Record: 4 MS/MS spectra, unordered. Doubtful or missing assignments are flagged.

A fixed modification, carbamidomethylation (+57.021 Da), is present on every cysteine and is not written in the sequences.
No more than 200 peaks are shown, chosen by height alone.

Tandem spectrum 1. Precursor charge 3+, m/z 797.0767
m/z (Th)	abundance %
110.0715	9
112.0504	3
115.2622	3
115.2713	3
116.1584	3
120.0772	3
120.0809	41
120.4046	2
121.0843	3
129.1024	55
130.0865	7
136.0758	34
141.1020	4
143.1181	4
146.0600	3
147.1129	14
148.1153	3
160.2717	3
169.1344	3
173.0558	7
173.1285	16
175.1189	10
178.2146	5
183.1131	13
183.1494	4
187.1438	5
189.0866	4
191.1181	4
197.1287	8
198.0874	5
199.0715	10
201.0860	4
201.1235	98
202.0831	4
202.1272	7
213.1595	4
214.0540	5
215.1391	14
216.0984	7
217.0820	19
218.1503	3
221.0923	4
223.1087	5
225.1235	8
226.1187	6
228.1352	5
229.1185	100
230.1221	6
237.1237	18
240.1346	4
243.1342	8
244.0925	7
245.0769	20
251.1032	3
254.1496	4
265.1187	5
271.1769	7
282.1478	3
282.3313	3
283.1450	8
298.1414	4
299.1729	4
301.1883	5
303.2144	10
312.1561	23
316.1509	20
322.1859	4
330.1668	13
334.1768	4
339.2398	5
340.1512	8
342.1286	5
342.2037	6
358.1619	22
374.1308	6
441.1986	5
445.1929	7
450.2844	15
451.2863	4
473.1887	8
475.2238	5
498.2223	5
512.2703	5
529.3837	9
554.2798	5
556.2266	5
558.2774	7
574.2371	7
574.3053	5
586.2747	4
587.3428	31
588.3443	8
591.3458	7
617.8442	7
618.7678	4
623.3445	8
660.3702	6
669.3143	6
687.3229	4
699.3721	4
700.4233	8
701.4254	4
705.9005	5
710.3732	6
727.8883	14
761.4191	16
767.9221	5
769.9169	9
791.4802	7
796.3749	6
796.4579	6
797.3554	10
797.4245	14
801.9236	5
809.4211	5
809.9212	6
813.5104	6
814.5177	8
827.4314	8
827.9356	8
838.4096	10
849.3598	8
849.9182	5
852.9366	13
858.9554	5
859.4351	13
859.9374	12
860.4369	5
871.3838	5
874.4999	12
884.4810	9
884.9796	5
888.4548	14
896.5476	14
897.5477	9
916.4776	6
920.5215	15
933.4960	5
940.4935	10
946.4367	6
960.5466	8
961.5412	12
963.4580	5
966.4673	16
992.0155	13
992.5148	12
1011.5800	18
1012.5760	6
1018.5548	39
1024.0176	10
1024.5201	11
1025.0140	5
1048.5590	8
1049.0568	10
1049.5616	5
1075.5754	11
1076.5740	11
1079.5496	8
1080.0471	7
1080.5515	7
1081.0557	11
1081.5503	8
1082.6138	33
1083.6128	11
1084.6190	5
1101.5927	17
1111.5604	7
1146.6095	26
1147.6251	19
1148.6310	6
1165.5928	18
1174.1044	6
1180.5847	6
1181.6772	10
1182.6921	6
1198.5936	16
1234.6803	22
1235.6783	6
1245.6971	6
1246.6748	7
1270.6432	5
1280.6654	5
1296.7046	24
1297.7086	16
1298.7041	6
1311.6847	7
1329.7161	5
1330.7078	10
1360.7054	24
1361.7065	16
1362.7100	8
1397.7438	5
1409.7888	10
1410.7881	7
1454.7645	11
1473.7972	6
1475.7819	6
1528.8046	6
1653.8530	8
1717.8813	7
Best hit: VELSELDEIDVADM[Oxidation]LLHFRK picked at isotope +1
Match probability: 0.99
Close rivals: nothing close
Ions assigned: 110.0715 imm. H, 120.0809 imm. F, 121.0843 imm. F isotope, 129.1024 y1-18, 130.0865 y1-17, 147.1129 y1, 148.1153 y1 isotope, 201.1235 a2, 202.1272 a2 isotope, 229.1185 b2, 230.1221 b2 isotope, 303.2144 y2, 312.1561 int. ELS-18, 330.1668 int. ELS, 340.1512 int. ELD-18, 342.2037 b3, 358.1619 int. ELD, 445.1929 int. SELD, 450.2844 y3, 451.2863 y3 isotope, 473.1887 int. DEID, 558.2774 b5, 587.3428 y4, 588.3443 y4 isotope, 591.3458 y10-64(2+), 623.3445 y10(2+), 700.4233 y5, 701.4254 y5 isotope, 769.9169 y13-64(2+), 801.9236 y13(2+), 813.5104 y6, 814.5177 y6 isotope, 827.4314 y14-64(2+), 827.9356 y14-64(2+) isotope, 859.4351 y14(2+), 859.9374 y14(2+) isotope, 860.4369 y14(2+) 2nd isotope, 896.5476 y7-64, 897.5477 y7-64 isotope, 960.5466 y7, 961.5412 y7 isotope, 992.0155 y17-64(2+), 992.5148 y17-64(2+) isotope, 1011.5800 y8-64, 1012.5760 y8-64 isotope, 1024.0176 y17(2+), 1024.5201 y17(2+) isotope, 1025.0140 y17(2+) 2nd isotope, 1075.5754 y8, 1076.5740 y8 isotope, 1082.6138 y9-64, 1083.6128 y9-64 isotope, 1084.6190 y9-64 2nd isotope, 1146.6095 y9, 1147.6251 y9 isotope, 1148.6310 y9 2nd isotope, 1181.6772 y10-64, 1182.6921 y10-64 isotope, 1296.7046 y11-64, 1297.7086 y11-64 isotope, 1298.7041 y11-64 2nd isotope, 1360.7054 y11, 1361.7065 y11 isotope, 1362.7100 y11 2nd isotope, 1409.7888 y12-64, 1410.7881 y12-64 isotope, 1473.7972 y12, 1653.8530 y14-64, 1717.8813 y14

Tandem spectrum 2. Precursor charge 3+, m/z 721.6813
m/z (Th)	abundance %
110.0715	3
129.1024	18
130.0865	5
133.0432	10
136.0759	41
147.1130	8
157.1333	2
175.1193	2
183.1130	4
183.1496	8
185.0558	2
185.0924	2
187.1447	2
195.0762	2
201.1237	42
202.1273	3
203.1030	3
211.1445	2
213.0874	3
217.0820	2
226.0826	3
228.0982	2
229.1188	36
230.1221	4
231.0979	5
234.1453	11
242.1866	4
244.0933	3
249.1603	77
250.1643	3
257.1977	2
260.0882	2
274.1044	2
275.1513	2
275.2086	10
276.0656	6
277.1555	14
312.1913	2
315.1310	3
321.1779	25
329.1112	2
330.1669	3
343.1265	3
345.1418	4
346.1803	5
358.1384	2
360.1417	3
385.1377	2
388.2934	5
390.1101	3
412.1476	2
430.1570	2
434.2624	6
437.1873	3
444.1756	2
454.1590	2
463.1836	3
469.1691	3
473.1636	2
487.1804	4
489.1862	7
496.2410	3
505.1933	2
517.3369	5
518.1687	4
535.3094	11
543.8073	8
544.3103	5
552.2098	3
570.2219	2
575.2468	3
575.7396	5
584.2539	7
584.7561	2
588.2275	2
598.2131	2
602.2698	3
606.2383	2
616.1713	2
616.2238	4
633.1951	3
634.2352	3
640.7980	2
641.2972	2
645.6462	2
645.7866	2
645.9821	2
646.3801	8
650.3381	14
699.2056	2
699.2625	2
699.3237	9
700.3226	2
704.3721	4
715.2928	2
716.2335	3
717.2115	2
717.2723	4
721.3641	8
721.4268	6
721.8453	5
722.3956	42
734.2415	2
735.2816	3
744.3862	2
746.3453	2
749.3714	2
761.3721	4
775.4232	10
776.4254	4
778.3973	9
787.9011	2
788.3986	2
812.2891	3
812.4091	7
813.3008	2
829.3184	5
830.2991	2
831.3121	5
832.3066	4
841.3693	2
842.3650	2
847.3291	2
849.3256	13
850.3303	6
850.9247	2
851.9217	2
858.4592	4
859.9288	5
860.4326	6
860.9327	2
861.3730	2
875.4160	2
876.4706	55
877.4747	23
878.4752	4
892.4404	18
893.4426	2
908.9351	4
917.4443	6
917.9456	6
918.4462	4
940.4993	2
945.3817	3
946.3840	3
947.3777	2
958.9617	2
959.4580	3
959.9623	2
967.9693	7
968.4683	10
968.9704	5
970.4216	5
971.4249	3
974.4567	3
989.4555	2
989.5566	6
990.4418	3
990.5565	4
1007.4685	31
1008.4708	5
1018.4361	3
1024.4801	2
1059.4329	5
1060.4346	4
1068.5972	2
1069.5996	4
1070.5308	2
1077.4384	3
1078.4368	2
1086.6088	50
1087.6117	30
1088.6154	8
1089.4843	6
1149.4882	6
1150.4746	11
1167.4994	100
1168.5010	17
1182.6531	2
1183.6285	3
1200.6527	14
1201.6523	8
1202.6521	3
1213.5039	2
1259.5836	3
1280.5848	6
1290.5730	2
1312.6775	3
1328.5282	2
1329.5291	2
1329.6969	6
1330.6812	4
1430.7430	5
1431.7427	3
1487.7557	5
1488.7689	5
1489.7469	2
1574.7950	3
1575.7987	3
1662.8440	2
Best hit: VETN[Deamidated]GSSGTENPITEEEIKK
Match probability: 0.99
Close rivals: nothing close
Ions assigned: 129.1024 y1-18, 130.0865 y1-17, 147.1130 y1, 201.1237 a2, 202.1273 a2 isotope, 229.1188 b2, 230.1221 b2 isotope, 257.1977 y2-18, 260.0882 int. N[Deamidated]GS, 274.1044 int. TN[Deamidated]G, 275.2086 y2, 312.1913 int. PIT, 330.1669 b3, 345.1418 int. TEN, 360.1417 int. TEE, 388.2934 y3, 489.1862 int. TEEE, 517.3369 y4, 543.8073 y9(2+), 544.3103 y9(2+) isotope, 645.6462 y18(3+), 645.9821 y18(3+) isotope, 646.3801 y5, 699.3237 int. PITEEE, 700.3226 int. PITEEE isotope, 715.2928 b8-18, 744.3862 y13(2+), 775.4232 y6, 776.4254 y6 isotope, 787.9011 y14(2+), 788.3986 y14(2+) isotope, 850.9247 y16-18(2+), 858.4592 y7-18, 859.9288 y16(2+), 860.4326 y16(2+) isotope, 860.9327 y16(2+) 2nd isotope, 876.4706 y7, 877.4747 y7 isotope, 878.4752 y7 2nd isotope, 908.9351 y17-17(2+), 917.4443 y17(2+), 917.9456 y17(2+) isotope, 918.4462 y17(2+) 2nd isotope, 945.3817 b10-18, 946.3840 b10-18 isotope, 947.3777 b10-18 2nd isotope, 958.9617 y18-18(2+), 959.4580 y18-17(2+), 959.9623 y18-17(2+) isotope, 967.9693 y18(2+), 968.4683 y18(2+) isotope, 968.9704 y18(2+) 2nd isotope, 989.5566 y8, 990.5565 y8 isotope, 1059.4329 b11-18, 1060.4346 b11-18 isotope, 1068.5972 y9-18, 1077.4384 b11, 1078.4368 b11 isotope, 1086.6088 y9, 1087.6117 y9 isotope, 1088.6154 y9 2nd isotope, 1183.6285 y10-17, 1200.6527 y10, 1201.6523 y10 isotope, 1202.6521 y10 2nd isotope, 1312.6775 y11-17, 1329.6969 y11, 1330.6812 y11 isotope, 1430.7430 y12, 1431.7427 y12 isotope, 1487.7557 y13, 1488.7689 y13 isotope, 1574.7950 y14, 1575.7987 y14 isotope

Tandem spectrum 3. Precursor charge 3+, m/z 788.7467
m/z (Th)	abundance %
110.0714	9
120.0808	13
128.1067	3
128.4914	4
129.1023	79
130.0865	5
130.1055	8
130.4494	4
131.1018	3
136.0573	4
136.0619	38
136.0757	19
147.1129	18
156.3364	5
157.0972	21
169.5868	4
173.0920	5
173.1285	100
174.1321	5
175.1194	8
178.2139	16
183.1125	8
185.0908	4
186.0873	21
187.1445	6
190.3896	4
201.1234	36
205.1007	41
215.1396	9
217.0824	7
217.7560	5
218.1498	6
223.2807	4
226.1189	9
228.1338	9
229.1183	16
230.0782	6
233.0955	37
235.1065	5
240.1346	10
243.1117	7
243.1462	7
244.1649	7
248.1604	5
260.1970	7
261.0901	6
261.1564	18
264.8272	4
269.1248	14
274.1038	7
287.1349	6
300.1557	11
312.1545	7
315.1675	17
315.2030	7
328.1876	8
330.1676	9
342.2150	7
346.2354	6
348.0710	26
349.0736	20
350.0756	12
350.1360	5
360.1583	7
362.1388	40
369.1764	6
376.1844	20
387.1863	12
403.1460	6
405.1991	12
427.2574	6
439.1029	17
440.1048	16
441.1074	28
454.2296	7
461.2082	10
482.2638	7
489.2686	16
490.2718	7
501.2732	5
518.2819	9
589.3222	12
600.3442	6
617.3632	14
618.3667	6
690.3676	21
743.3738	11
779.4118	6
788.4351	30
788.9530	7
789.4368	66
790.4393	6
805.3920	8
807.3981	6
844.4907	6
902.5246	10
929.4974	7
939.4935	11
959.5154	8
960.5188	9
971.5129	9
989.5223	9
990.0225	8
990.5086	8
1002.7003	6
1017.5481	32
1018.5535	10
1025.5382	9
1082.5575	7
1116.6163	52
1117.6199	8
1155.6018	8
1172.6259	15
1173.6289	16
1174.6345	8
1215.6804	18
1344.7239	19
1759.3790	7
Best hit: SLNATIDAYNKNVDNIKIDNK picked at isotope +1
Match probability: 0.80
Close rivals: another sequence or form (0.20)
Ions assigned: 129.1023 y1-18, 130.0865 y1-17, 130.1055 y1-18 isotope, 136.0757 imm. Y, 147.1129 y1, 173.1285 a2, 174.1321 a2 isotope, 183.1125 b2-18, 201.1234 b2, 243.1462 y2-18, 261.1564 y2, 269.1248 int. NAT-18, 287.1349 int. NAT, 300.1557 int. IDA, 312.1545 int. TID-18, 315.1675 b3, 330.1676 int. TID, 342.2150 int. KNV, 350.1360 int. DAY, 369.1764 b4-17, 376.1844 y3, 489.2686 y4, 490.2718 y4 isotope, 600.3442 b6, 617.3632 y5, 618.3667 y5 isotope, 844.4907 y7, 959.5154 y8, 960.5188 y8 isotope, 989.5223 y17(2+), 990.0225 y17(2+) isotope, 990.5086 y17(2+) 2nd isotope, 1155.6018 y10-17, 1172.6259 y10, 1173.6289 y10 isotope, 1174.6345 y10 2nd isotope

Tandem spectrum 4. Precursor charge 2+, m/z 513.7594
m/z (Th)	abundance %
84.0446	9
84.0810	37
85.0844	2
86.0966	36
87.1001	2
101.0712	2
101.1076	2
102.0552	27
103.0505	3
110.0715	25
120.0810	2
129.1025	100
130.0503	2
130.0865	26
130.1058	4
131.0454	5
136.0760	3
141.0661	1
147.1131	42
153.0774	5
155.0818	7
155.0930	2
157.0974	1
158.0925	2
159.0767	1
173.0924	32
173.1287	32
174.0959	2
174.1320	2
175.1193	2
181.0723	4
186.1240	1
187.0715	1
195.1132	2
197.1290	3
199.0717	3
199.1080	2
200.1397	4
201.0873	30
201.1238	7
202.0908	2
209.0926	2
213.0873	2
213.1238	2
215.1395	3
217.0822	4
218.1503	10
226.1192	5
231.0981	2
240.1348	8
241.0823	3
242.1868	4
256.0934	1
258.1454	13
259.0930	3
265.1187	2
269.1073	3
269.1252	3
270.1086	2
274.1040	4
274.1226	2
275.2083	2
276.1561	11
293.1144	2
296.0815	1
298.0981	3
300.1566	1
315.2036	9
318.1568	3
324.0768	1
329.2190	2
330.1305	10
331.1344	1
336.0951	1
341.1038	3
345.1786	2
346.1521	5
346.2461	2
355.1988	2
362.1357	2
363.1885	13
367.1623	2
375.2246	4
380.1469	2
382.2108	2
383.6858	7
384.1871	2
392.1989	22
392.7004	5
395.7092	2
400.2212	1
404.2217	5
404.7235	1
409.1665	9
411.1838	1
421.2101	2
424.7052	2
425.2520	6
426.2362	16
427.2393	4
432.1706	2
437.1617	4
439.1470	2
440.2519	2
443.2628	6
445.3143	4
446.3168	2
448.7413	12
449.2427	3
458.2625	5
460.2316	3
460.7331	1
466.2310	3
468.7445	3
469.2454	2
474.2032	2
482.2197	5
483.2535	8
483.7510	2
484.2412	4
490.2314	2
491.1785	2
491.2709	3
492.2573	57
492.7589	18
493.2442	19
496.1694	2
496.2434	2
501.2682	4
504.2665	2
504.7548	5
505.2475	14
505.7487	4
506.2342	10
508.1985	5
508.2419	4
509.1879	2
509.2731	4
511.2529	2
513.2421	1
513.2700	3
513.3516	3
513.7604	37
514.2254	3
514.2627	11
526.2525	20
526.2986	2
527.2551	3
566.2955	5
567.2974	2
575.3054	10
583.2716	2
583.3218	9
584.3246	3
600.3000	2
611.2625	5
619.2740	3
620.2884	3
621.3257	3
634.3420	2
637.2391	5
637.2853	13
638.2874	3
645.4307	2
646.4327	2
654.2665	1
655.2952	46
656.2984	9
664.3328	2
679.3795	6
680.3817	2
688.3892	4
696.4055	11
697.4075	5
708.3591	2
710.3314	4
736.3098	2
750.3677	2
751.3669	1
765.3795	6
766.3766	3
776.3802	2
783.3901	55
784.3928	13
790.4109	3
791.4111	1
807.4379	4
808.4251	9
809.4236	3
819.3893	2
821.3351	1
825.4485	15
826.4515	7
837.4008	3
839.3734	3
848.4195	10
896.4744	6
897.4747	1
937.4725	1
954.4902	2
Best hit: [Acetyl]-SLKEYSEK picked at isotope +1
Match probability: 0.99
Close rivals: nothing close
Ions assigned: 84.0446 imm. E-18, 84.0810 imm. K-17, 85.0844 imm. K-17 isotope, 86.0966 imm. L/I, 87.1001 imm. L/I isotope, 101.1076 imm. K, 102.0552 a1, 129.1025 y1-18, 130.0503 b1, 130.0865 y1-17, 130.1058 y1-18 isotope, 136.0760 imm. Y, 147.1131 y1, 215.1395 a2, 258.1454 y2-18, 276.1561 y2, 345.1786 y3-18, 362.1357 int. EYS-18, 363.1885 y3, 380.1469 int. EYS, 383.6858 y6-17(2+), 384.1871 y6-17(2+) isotope, 392.1989 y6(2+), 392.7004 y6(2+) isotope, 421.2101 int. KEY, 448.7413 y7(2+), 449.2427 y7(2+) isotope, 508.2419 y4-18, 509.1879 int. EYSE, 513.2700 precursor(2+), 526.2525 y4, 527.2551 y4 isotope, 637.2853 y5-18, 638.2874 y5-18 isotope, 655.2952 y5, 656.2984 y5 isotope, 750.3677 b6, 751.3669 b6 isotope, 765.3795 y6-18, 766.3766 y6-18 isotope, 783.3901 y6, 784.3928 y6 isotope, 896.4744 y7, 897.4747 y7 isotope

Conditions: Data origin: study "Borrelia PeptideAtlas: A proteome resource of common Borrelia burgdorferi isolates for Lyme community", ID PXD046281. The material is from Borreliella burgdorferi.